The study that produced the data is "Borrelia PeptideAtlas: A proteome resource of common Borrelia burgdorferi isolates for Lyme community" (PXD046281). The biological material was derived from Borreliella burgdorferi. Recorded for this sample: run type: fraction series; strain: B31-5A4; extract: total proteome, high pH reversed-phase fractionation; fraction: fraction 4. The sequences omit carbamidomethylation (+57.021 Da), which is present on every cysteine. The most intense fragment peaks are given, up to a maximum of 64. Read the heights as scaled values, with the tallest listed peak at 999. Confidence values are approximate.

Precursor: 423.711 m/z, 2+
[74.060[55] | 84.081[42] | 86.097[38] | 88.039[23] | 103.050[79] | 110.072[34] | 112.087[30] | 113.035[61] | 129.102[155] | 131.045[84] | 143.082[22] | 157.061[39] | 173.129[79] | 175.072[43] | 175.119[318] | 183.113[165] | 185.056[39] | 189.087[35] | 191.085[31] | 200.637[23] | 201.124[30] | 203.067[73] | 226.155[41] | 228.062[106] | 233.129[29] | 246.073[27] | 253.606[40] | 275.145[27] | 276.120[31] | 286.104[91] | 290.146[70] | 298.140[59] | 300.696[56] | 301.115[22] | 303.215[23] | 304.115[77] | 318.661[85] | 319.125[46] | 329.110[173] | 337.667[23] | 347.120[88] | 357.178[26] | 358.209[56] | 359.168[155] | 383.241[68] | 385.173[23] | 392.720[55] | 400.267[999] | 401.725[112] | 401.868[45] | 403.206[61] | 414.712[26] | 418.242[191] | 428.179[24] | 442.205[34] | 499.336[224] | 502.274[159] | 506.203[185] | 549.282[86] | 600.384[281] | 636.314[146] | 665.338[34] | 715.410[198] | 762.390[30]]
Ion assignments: y1 +R at 175.119, y2 +D at 290.146, y3 +K at 418.242, y4 +M at 549.282, y4(2+) at 275.145, y5 +S at 636.314, y5(2+) at 318.661, b3 +[Glu->pyro-Glu]-EVS at 298.140, a2 at 183.113, Imm-K-NH3 at 84.081, Imm-D at 88.039, Imm-R-NH3 at 112.087
Peptide call: [Glu->pyro-Glu]-EVSMKDR (prob. 99%)
PTMs: cyclisation to pyroglutamate on the N-terminus
Share of listed intensity explained: 21%
Observed mass: 845.407 Da